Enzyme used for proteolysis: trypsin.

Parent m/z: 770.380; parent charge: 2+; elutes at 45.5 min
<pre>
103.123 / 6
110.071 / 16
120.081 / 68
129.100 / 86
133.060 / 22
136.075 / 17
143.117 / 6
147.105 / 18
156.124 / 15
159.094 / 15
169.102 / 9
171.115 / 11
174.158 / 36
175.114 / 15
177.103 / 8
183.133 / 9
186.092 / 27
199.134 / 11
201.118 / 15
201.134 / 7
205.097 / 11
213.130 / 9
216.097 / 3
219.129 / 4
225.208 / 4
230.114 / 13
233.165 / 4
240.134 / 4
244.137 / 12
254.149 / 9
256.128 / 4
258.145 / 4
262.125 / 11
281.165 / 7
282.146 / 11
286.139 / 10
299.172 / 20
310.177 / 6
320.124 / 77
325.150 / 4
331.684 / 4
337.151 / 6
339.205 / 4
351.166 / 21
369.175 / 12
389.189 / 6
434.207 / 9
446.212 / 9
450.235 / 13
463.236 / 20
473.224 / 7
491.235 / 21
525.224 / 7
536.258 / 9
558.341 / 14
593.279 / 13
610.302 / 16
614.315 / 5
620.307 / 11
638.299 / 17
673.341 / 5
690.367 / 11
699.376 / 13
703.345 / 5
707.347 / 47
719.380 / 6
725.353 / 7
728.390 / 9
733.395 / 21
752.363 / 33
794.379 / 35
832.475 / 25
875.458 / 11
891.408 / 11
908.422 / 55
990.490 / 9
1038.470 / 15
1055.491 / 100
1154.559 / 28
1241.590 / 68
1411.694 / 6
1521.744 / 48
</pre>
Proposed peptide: QGISVFNSPFSNSR
Assignment confidence: almost certain
Modified residues: none
Formula: C67H102N20O22
Calculated mass: 1538.7478 Da
Cleavages seen: 7 of 13
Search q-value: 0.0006
Residues whose order the peaks leave open: G2-I3, P9-R14
Marked peaks: 120.081 imm(F); 240.134 int(GIS-H2O); 244.137 y2-H2O+; 258.145 int(GIS); 282.146 b3-NH3+; 299.172 b3+; 369.175 b4-NH3+; 707.347 y6+; 794.379 y7+; 908.422 y8+; 1038.470 y9-NH3+; 1055.491 y9+; 1154.559 y10+; 1241.590 y11+; 1411.694 y13+